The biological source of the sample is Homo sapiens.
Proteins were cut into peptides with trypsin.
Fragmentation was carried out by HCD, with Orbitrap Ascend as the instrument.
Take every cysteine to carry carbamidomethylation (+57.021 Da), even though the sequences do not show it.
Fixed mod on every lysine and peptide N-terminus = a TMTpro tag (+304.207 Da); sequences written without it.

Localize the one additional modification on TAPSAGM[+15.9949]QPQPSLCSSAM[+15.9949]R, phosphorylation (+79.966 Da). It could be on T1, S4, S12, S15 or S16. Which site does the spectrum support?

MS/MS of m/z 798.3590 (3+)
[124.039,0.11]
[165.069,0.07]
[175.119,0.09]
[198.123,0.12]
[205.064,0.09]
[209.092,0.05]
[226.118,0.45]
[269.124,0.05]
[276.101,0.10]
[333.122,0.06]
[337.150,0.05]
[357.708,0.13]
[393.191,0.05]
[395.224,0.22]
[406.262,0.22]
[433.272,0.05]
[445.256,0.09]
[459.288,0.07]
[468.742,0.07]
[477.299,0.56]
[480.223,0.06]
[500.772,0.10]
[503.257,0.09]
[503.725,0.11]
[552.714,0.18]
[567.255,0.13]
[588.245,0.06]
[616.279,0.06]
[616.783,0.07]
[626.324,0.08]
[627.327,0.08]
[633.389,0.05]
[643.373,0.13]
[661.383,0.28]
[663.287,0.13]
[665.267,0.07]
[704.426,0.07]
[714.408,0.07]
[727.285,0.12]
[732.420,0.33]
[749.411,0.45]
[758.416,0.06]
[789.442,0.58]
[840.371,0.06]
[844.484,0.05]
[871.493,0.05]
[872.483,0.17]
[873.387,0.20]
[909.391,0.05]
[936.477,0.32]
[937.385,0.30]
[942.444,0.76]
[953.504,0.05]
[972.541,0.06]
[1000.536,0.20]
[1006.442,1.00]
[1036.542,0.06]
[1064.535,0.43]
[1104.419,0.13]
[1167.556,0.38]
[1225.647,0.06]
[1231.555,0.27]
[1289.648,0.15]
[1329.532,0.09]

Localization to S12 is in line with y5 at 567.255, y6 at 727.285 and y7 at 840.371; localization to S15 is not. With the modification on S12 there is a fit to y4 at 480.223, y5 at 567.255 and y6 at 727.285; with it on S16 there is not. b5 at 732.420, b6 at 789.442 and b8 at 1064.535 can be explained by S12 but not by S4. The modification sits at S12, so the peptide is TAPSAGM[+15.9949]QPQPS[+79.9663]LCSSAM[+15.9949]R.

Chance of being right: 99%
Assignments: [(175.119, "y1"), (198.123, "internal-QP-CO"), (205.064, "internal-GM[+15.9949]"), (226.118, "internal-QP"), (276.101, "internal-M[+15.9949]Q"), (333.122, "internal-GM[+15.9949]Q"), (393.191, "y3"), (406.262, "b1"), (459.288, "b2-H2O"), (477.299, "b2"), (480.223, "y4"), (503.257, "y5-CH4SO"), (503.725, "y9-H3PO4++"), (552.714, "y9++"), (567.255, "y5"), (588.245, "internal-PSAGM[+15.9949]Q"), (616.279, "y11-H3PO4++"), (616.783, "y11-H3PO4++ M+1"), (633.389, "a4"), (643.373, "b4-H2O"), (661.383, "b4"), (663.287, "y6-CH4SO"), (665.267, "y11++"), (704.426, "a5"), (714.408, "b5-H2O"), (727.285, "y6"), (732.420, "b5"), (789.442, "b6"), (840.371, "y7"), (872.483, "b7-CH4SO"), (909.391, "y8-H3PO4"), (936.477, "b7"), (1000.536, "b8-CH4SO"), (1006.442, "y9-H3PO4"), (1036.542, "a8"), (1064.535, "b8"), (1104.419, "y9"), (1225.647, "b10-CH4SO"), (1231.555, "y11-H3PO4"), (1289.648, "b10"), (1329.532, "y11")]